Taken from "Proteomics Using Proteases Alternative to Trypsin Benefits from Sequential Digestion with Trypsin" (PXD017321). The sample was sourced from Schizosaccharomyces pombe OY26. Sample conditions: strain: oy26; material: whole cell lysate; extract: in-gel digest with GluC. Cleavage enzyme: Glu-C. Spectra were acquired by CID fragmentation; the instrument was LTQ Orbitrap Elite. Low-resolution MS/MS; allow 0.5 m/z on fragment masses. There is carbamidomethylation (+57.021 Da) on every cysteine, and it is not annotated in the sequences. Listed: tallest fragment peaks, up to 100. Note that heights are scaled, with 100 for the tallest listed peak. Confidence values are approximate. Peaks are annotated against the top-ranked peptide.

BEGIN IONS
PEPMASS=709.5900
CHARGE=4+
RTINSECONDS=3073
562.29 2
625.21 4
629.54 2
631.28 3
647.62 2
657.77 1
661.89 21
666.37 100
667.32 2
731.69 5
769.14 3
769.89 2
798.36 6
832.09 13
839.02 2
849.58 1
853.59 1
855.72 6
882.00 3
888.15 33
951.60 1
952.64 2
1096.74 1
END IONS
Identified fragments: 647.62: y11^2; 631.28: y16^3; 798.36: y21^3; 832.09: y22^3 +T; 855.72: y23^3 +A; 888.15: y24^3 +P
Suggested sequence: SSPATSISVDEPQKDSKDDSEKVEKE (confidence 0.90)
PTMs: none
Chemical formula: C116H191N31O51
Backbone bonds with an ion: 6 of 25
Protein match: Eukaryotic translation initiation factor 5B (SPAC56F8.03, Q10251)
Residues: 375-400
Protein's organism: Schizosaccharomyces pombe